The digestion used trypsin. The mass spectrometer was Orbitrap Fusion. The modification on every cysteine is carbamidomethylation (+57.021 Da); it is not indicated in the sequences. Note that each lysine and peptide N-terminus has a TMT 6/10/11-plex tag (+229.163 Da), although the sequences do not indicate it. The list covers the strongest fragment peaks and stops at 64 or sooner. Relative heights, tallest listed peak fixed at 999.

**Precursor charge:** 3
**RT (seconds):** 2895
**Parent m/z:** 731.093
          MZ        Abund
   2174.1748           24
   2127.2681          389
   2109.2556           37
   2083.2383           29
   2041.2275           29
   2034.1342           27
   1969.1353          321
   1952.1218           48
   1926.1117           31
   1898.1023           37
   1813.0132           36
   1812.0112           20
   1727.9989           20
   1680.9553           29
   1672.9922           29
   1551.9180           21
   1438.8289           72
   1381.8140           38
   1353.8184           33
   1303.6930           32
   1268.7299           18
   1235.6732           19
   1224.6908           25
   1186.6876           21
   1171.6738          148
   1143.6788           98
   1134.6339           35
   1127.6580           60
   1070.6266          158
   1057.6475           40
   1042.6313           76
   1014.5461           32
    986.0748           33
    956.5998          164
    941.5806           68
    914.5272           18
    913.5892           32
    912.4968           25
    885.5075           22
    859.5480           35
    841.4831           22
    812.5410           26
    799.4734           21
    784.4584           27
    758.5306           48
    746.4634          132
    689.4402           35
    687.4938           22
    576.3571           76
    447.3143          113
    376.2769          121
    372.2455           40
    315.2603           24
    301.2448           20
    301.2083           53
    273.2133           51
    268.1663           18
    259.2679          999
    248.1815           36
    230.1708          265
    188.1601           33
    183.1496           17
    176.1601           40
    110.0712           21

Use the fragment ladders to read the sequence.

The precursor at m/z 731.093, charge 3+, has a neutral mass of 2190.257 Da.

Take water plus a proton (19.018) as the start and read the y series from the C-terminus:
y1 376.2769: +357.2591 = K(+229.16)
y2 447.3143: +71.0374 = A
y3 576.3571: +129.0428 = E
y4 689.4402: +113.0831 = L/I
y5 746.4634: +57.0232 = G
y6 859.5480: +113.0846 = L/I
y7 956.5998: +97.0518 = P
y8 1057.6475: +101.0477 = T
y9 1186.6876: +129.0401 = E
y11 1672.9922: +486.3046 = a gap, perhaps E + K(+229.16)
Last y ion to whole peptide (MH+): 518.27 = a gap, left open

Take a proton (1.007) as the start and read the b series from the N-terminus:
b1 301.2083: +300.2010 = A with the terminal +229.16
b2 372.2455: +71.0372 = A
b? 1134.6339: +762.3884 = a gap, left open
b? 1235.6732: +101.0393 = T

The complement of y 1672.9922 lies 147.03 from b 372.2455: M(+15.99)

What the steps support is AAM[+15.9949][486.3046]ETPLGLEAK; they leave the rest open. Leu and Ile weigh the same, so both are written L.

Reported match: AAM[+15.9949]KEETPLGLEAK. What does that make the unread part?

486.3046 = K[+229.1629]E (calculated 486.300)
Peptide mass: 2190.254 Da (calculated).

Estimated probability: 0.99
What each peak is: 230.1708: cleaved tag, 268.1663: int PLG, 273.2133: a1, 301.2083: b1, 372.2455: b2, 376.2769: y1, 447.3143: y2, 576.3571: y3, 689.4402: y4, 746.4634: y5, 812.5410: b4-CH4SO, 859.5480: y6, 941.5806: b5-CH4SO, 956.5998: y7, 1057.6475: y8, 1070.6266: b6-CH4SO, 1134.6339: b6, 1171.6738: b7-CH4SO, 1186.6876: y9, 1235.6732: b7, 1268.7299: b8-CH4SO, 1381.8140: b9-CH4SO, 1438.8289: b10-CH4SO, 1551.9180: b11-CH4SO, 1672.9922: y11, 1680.9553: b12-CH4SO